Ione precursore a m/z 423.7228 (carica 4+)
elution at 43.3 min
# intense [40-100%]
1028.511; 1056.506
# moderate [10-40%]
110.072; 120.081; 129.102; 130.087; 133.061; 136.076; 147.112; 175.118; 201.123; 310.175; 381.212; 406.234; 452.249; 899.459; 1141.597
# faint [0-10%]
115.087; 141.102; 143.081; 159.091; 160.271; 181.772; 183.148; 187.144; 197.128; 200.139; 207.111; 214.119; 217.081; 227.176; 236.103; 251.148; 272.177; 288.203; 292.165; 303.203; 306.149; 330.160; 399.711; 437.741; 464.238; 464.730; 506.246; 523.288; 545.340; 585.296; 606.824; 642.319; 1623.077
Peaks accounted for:
115.087,int(AA-CO)
129.102,y1-H2O
130.087,y1-NH3
136.076,imm. Y
143.081,int(AA)
147.112,y1
214.119,int(AAA)
292.165,y2-H2O
310.175,y2
381.212,y3
399.711,b6++
452.249,y4
464.238,b7++
523.288,y5
585.296,b9++
642.319,b5
1028.511,a8
1056.506,b8
Call: RLENEREELAAAYK, confident, 99%
PTMs: none
Calculated monoisotopic mass: 1690.8638 Da
Matched intensity: 61%
Protein's organism: Apis mellifera
Residues whose order the peaks leave open: R1-E5

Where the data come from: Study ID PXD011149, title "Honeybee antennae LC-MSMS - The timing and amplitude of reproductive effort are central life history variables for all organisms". The sample was obtained from Apis mellifera. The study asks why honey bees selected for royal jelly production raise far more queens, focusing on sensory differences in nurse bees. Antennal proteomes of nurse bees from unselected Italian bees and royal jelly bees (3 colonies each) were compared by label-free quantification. Digestion enzyme: trypsin. For these measurements the instrument was Q Exactive.